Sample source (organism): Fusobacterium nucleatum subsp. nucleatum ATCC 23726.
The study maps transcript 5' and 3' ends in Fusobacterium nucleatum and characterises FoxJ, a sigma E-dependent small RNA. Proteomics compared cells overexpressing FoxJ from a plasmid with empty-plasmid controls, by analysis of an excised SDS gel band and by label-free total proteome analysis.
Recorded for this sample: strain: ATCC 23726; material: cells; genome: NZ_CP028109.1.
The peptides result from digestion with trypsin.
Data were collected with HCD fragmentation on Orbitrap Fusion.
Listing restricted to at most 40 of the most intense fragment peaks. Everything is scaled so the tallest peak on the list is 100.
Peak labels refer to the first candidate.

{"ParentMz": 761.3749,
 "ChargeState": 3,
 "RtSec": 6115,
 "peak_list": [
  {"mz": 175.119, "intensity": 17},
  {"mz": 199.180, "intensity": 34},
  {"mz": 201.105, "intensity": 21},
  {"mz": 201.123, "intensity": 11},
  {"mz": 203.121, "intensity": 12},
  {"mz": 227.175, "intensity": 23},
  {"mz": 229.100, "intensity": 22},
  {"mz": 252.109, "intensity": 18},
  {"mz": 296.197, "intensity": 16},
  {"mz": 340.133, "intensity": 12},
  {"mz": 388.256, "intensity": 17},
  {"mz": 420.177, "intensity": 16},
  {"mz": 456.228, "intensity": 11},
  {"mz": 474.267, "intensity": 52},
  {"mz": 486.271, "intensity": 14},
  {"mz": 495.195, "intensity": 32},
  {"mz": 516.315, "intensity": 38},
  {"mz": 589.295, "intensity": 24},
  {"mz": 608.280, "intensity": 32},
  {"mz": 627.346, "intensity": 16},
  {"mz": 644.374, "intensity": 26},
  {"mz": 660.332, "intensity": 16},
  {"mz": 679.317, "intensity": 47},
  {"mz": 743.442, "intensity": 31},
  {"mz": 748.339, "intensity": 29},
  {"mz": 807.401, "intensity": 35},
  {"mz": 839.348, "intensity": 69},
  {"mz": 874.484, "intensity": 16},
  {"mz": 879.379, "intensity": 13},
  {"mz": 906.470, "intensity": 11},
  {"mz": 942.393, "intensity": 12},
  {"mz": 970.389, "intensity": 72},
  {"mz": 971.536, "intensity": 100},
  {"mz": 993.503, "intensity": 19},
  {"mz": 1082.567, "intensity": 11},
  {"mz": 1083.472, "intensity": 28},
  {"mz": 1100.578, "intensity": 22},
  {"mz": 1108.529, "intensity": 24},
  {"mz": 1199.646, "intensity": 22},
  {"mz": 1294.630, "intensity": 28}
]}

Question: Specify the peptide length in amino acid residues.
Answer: Residue count: 21.

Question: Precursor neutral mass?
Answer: In daltons, 2281.103, from (m/z − 1.00728) × 3.

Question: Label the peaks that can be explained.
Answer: y4 388.256; y6 +GA 516.315; y7 +Q 644.374; y8 +V 743.442; y9 +M 874.484; y10 +P 971.536; y10²⁺ 486.271; y11 +E 1100.578; y12 +V 1199.646; b2 +NH 252.109; b4 +NE 495.195; b5 +I 608.280; b6 +A 679.317; b7 +C(cam) 839.348; b7²⁺ 420.177; b8 +M 970.389; b9 +I 1083.472; y7-NH3 627.346; y11-H2O 1082.567; a8 942.393; int. PM-CO 201.105; int. PM 229.100; int. PMVQ 456.228

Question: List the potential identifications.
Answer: NHNEIAC(cam)MIVEPMVQGAAGIK
Certainty: very high
Could also be: n/a
Probable second peptide in the scan: ILSVDSVFADAIDR, 2+, precursor 760.90. Ions: y1 175.119; b2 227.175; y4 474.267; y5 589.295; y6 660.332; y7 807.401; y8 906.470; y9 993.503; y10 1108.529; y12 1294.630